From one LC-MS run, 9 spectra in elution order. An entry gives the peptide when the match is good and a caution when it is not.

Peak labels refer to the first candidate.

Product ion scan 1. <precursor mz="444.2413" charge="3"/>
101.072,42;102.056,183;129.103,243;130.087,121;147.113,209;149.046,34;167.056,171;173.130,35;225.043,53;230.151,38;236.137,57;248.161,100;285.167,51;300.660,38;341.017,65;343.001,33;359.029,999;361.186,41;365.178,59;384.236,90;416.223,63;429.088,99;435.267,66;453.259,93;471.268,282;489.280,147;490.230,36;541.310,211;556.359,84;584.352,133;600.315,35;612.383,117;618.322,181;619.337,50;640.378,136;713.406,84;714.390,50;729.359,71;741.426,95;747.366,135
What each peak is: 147.113 y1+ | 489.280 y4+ | 618.322 y5+ | 747.366 y6+ | 285.167 b2+ | 384.236 b3+ | 471.268 b4+ | 236.137 b4++ | 584.352 b5+ | 129.103 y1-H2O+ | 130.087 y1-NH3+ | 600.315 y5-H2O+ | 300.660 y5-H2O++ | 729.359 y6-H2O+ | 365.178 y6-H2O++ | 453.259 b4-H2O+ | 556.359 a5+ | 101.072 imm(Q) | 102.056 imm(E)
Proposed peptide: RQVSIEEGERK [99%]
Modifications: none

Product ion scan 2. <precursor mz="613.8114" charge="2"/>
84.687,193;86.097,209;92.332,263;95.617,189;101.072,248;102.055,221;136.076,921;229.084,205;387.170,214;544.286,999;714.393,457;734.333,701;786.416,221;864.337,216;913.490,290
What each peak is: 544.286 y6+ | 714.393 y8+ | 913.490 y10+ | 86.097 imm(L/I) | 101.072 imm(Q) | 102.055 imm(E)
Proposed peptide: SPEQAGLPGAGSR [90%]
Modifications: none

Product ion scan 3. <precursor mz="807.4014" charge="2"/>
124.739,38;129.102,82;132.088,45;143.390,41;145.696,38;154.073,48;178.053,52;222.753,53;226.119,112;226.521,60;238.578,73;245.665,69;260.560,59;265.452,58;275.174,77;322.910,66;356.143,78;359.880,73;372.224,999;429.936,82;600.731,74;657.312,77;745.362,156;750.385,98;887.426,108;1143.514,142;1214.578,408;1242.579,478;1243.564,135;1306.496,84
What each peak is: 275.174 y3+ | 372.224 y4+ | 1143.514 b9+ | 1242.579 b10+ | 129.102 y1-H2O+ | 1214.578 a10+ | 226.119 internal PGA
Proposed peptide: DNWNRPIC[Carbamidomethyl]SVPGAK [60%]

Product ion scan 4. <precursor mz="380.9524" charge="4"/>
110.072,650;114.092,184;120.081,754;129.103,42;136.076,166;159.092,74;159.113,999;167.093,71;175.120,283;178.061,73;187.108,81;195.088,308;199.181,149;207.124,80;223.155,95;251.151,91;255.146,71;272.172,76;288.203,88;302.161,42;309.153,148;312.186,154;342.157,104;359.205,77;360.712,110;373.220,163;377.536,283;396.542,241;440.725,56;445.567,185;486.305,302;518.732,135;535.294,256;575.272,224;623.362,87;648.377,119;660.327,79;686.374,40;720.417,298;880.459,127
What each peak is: 175.120 y1+ | 272.172 y2+ | 373.220 y3+ | 486.305 y4+ | 623.362 y5+ | 312.186 y5++ | 720.417 y6+ | 360.712 y6++ | 440.725 y7++ | 377.536 y9+++ | 396.542 y10+++ | 445.567 y11+++ | 187.108 b2+ | 255.146 y2-NH3+ | 159.113 a2+ | 167.093 internal GH-CO | 195.088 internal GH | 223.155 internal HI-CO | 251.151 internal HI | 342.157 internal FGH | 110.072 imm(H) | 120.081 imm(F)
Proposed peptide: SVFGHIC[Carbamidomethyl]PHLTPR [99%]
Modifications: carbamidomethylation on C7

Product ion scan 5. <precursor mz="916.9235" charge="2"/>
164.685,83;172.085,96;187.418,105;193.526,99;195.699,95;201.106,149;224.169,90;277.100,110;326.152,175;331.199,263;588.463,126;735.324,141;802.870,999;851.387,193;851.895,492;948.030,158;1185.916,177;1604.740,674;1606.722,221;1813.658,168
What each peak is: 331.199 y3+ | 1604.740 y15+ | 802.870 y15++ | 851.387 y16++ | 326.152 b3+ | 201.106 a2+
Proposed peptide: MPPPQAFTC[Carbamidomethyl]NTADAPSK [90%]
Modifications: carbamidomethylation on C9

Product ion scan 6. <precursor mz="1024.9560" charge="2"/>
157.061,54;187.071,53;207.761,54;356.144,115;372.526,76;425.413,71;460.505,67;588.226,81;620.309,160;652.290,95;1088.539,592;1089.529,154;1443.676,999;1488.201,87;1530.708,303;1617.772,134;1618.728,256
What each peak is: 620.309 y5+ | 1088.539 y9+ | 1443.676 y12+ | 1530.708 y13+ | 187.071 b2+ | 588.226 b7-H2O+
Proposed peptide: GESSASSPEEPEEIAC[Carbamidomethyl]LEK [90%]
Modifications: carbamidomethylation on C16

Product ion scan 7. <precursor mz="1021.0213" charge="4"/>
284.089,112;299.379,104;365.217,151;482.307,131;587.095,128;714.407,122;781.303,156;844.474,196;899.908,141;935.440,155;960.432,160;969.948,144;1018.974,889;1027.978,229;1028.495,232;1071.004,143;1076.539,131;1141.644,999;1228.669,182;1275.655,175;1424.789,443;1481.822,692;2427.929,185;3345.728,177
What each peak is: 482.307 y4+ | 844.474 y7+ | 1141.644 y10+ | 1228.669 y11+ | 1424.789 y13+ | 1481.822 y14+ | 781.303 b6+ | 1027.978 b20++ | 969.948 b19-NH3++ | 1018.974 b20-H2O++
Proposed peptide: EHQEQEPELGGAHAANVASVPIATYGPVSPTVSFQPLPR [60%]

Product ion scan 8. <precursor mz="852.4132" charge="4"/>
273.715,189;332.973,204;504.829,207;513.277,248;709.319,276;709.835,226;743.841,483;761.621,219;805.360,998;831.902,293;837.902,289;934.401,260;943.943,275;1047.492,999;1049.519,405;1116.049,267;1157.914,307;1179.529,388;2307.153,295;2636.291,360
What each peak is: 805.360 y7+ | 934.401 y8+ | 1047.492 y9+ | 513.277 b4+ | 943.943 b16++ | 743.841 b13-H2O++ | 1049.519 b19-H2O++
Proposed peptide: RLQDYGFHAPTMSWPVAGTLMIEPTESEDK [60%]

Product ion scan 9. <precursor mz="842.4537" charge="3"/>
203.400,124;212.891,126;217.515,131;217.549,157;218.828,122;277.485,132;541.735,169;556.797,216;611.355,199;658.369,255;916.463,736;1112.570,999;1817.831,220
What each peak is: 658.369 y5+ | 916.463 y7+ | 1112.570 y9+ | 556.797 y9++
Proposed peptide: LSPSLLATALEGPYPVEEIC[Carbamidomethyl]LPR [60%]

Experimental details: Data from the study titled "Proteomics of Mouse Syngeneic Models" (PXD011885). Source organism: Mus musculus. Experimental condition: strain: F9; tumor type: teratocarcinoma; extract: membrane-enriched fraction. Proteolysis was carried out with trypsin. Fragment spectra were generated by HCD and measured on Q Exactive.